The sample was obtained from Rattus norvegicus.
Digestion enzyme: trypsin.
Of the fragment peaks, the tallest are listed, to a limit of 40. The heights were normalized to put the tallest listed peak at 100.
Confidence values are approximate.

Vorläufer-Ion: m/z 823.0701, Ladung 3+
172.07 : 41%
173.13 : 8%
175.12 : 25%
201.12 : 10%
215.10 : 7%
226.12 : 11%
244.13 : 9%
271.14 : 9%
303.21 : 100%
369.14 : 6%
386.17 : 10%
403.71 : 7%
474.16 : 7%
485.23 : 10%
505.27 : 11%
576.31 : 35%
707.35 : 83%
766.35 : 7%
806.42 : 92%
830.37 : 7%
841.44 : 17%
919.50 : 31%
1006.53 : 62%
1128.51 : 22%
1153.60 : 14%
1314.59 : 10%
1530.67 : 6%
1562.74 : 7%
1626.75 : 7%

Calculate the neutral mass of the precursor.
Computed: 2466.188 Da. Method: (m/z − 1.00728) × 3.

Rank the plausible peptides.
GNVDVDKLN(deam)GDWFSIVMASDKR
Match probability: 90%

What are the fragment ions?
172.07  b_2
173.13  internal SI-CO
175.12  y_1
201.12  internal SI
215.10  internal VD
244.13  internal DK
271.14  b_3
303.21  y_2
369.14  b_4-NH3
386.17  b_4
403.71  y_7^2
474.16  internal N(deam)GDW
485.23  b_5
505.27  y_4
576.31  y_5
707.35  y_6
806.42  y_7
841.44  b_8
919.50  y_8
1006.53  y_9
1128.51  b_11
1153.60  y_10
1314.59  b_12
1530.67  b_14-H2O
1626.75  y_14